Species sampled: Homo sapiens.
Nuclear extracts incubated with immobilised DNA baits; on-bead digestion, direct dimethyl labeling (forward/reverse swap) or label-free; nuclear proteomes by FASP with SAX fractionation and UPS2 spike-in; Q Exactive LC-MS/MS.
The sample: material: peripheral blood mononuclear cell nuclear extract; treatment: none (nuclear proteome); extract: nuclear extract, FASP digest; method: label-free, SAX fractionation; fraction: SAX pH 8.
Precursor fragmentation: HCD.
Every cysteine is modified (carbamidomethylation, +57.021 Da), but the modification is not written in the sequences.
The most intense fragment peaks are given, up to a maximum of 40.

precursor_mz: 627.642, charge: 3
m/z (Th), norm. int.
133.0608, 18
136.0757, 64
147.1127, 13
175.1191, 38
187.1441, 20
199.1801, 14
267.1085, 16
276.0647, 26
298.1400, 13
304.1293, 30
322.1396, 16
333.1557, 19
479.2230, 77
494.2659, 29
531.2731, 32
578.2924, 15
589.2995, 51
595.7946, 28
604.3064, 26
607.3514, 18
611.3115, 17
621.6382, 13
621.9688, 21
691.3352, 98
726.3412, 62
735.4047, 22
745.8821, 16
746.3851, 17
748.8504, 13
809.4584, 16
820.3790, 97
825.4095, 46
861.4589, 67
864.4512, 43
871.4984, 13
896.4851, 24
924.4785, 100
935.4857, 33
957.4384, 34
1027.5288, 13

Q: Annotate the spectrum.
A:
ion	m/z
y1	175.1191
internal-HE	267.1085
y9++	479.2230
b9++	531.2731
y11++	578.2924
y16+++	589.2995
b10++	595.7946
y6	604.3064
b5	611.3115
precursor-H2O+++	621.6382
precursor-NH3+++	621.9688
y7	691.3352
b6	726.3412
y14++	748.8504
y8	820.3790
b7	825.4095
a8	896.4851
b8	924.4785
y9	957.4384

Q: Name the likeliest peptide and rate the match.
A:
- DLRPEDVVHESGSLGDR - 99%